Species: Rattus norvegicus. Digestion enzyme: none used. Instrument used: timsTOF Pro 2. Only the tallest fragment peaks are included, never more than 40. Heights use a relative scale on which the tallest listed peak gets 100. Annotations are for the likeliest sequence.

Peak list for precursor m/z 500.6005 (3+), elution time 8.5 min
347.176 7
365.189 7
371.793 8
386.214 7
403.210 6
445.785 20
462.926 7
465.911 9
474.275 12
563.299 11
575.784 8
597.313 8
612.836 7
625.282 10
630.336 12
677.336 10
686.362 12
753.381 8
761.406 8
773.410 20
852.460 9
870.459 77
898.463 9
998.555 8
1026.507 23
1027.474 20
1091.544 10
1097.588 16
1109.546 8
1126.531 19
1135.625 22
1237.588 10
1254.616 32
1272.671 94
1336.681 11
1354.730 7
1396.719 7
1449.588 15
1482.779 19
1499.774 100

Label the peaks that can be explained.
474.28 -> y(4), 773.41 -> y(8), 870.46 -> y(9) +P, 998.56 -> y(10) +K, 1135.63 -> y(11) +H, 1272.67 -> y(12) +H, 365.19 -> b(3) +NIH, 630.34 -> b(5) +HK, 898.46 -> b(9), 1026.51 -> b(10) +Q, 563.30 -> b(11)^2 +V, 1254.62 -> b(12) +E, 677.34 -> b(13)^2 +V, 852.46 -> y(9)-H2O, 347.18 -> b(3)-H2O, 1237.59 -> b(12)-NH3, 1336.68 -> b(13)-NH3, 1499.77 -> precursor, 403.21 -> int(HHK)

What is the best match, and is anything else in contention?
1. NIHHKPGGGQVEVK, 99%